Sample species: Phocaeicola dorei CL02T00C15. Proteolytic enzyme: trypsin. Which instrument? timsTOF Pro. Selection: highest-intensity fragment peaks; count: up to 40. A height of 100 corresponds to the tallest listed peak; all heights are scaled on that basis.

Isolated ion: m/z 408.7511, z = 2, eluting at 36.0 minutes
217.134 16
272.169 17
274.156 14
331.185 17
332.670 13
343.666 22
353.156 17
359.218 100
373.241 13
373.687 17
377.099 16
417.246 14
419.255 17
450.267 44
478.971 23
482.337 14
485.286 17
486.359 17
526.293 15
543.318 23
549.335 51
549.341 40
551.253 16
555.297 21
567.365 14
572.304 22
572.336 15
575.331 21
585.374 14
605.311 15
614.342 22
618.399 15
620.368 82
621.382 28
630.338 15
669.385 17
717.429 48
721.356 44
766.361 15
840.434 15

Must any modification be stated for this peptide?
No modification to report.

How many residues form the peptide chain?
The peptide is 8 residues long.

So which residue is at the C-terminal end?
K (lysine).

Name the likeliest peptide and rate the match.
VPAVVFGK
Estimated confidence: almost certain

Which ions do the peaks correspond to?
| m/z | ion |
|---|---|
| 359.218 | y7 2+ |
| 450.267 | y4 |
| 549.341 | y5 |
| 620.368 | y6 |
| 717.429 | y7 |

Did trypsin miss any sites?
None present.

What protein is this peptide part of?
1-(5-phosphoribosyl)-5-[(5-phosphoribosylamino)methylideneamino] imidazole-4-carboxamide isomerase (hisA, A0A5C6KTE9), residues 216 to 223.

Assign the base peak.
The peak at m/z 359.218 is assigned to y7 2+, which represents the last 7 residues (PAVVFGK), charge 2+.